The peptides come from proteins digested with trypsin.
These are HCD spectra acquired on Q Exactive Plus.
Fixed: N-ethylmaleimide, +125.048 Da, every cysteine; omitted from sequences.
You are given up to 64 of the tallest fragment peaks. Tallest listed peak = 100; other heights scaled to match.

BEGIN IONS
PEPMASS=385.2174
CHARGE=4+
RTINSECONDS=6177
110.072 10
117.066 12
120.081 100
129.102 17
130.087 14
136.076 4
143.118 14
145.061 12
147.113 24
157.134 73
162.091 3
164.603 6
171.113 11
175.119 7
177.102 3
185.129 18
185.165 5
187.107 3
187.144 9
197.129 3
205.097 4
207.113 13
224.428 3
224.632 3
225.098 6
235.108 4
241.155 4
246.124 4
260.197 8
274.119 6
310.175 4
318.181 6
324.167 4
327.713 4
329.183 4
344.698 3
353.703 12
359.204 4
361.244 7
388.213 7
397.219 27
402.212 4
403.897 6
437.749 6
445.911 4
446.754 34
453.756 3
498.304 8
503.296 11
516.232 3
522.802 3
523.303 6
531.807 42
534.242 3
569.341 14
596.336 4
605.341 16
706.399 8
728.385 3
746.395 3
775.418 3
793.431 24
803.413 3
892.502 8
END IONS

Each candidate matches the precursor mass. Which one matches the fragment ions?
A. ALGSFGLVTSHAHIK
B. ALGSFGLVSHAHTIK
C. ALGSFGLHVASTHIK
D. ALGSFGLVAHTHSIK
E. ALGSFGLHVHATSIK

Answer B: ALGSFGLVSHAHTIK. A count of matched b and y ions gives 12 for A, 17 for B, 11 for C, 12 for D and 10 for E.

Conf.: 99%
Labelled peaks: 147.113 (y1) | 260.197 (y2) | 361.244 (y3) | 498.304 (y4) | 569.341 (y5) | 706.399 (y6) | 353.703 (y6^2) | 793.431 (y7) | 397.219 (y7^2) | 892.502 (y8) | 446.754 (y8^2) | 503.296 (y9^2) | 531.807 (y10^2) | 605.341 (y11^2) | 403.897 (y11^3) | 185.129 (b2) | 329.183 (b4) | 129.102 (y1-H2O) | 130.087 (y1-NH3) | 344.698 (y6-H2O^2) | 775.418 (y7-H2O) | 388.213 (y7-H2O^2) | 437.749 (y8-H2O^2) | 522.802 (y10-H2O^2) | 596.336 (y11-H2O^2) | 157.134 (a2) | 117.066 (internal GS-CO) | 143.118 (internal LG-CO) | 145.061 (internal GS) | 171.113 (internal LG) | 177.102 (internal FG-CO) | 187.107 (internal VS) | 205.097 (internal FG) | 207.113 (internal SF-CO) | 225.098 (internal SH) | 235.108 (internal SF) | 318.181 (internal FGL) | 324.167 (internal VSH) | 110.072 (imm. H) | 120.081 (imm. F)